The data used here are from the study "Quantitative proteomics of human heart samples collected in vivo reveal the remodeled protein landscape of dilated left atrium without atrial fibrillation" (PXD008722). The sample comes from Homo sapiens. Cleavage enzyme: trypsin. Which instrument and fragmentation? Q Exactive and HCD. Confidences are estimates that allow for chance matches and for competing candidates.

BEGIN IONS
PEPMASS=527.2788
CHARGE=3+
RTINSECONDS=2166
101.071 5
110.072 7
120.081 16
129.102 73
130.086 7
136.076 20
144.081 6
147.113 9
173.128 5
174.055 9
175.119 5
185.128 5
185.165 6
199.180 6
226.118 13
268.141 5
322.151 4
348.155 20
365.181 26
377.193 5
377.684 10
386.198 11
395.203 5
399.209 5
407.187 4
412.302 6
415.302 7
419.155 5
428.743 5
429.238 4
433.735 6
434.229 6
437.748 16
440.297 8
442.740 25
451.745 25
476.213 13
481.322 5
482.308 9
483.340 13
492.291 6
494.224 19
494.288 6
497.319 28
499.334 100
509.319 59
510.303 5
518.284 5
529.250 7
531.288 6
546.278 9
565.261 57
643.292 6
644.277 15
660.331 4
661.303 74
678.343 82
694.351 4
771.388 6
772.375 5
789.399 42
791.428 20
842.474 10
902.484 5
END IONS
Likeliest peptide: QRNFDKILAEW(+31.99)K
How sure: 0.90
Runners-up: none close
Monoisotopic mass: 1578.8154 Da
Share of listed intensity explained: 60%
Backbone bonds with an ion: 9 of 11
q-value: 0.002
Explained peaks: y1 (147.11), y2 (365.18), y3 (494.22), y4 (565.26), y5 (678.34), y6 (791.43), b3 (399.21), b4 (546.28), b5 (661.30), b6 (789.40), b6²⁺ (395.20), b7 (902.48), b7²⁺ (451.75), y1-H2O (129.10), y1-NH3 (130.09), y2-NH3 (348.16), y3-H2O (476.21), y5-H2O (660.33), b2-NH3 (268.14), b4-NH3 (529.25), b5-H2O (643.29), b5-NH3 (644.28), b5-H2O²⁺ (322.15), b6-H2O (771.39), b6-NH3 (772.38), b6-H2O²⁺ (386.20), b7-H2O²⁺ (442.74), a1 (101.07), a4 (518.28), int(LA) (185.13), int(AEW(+31.99)) (419.16), imm F (120.08)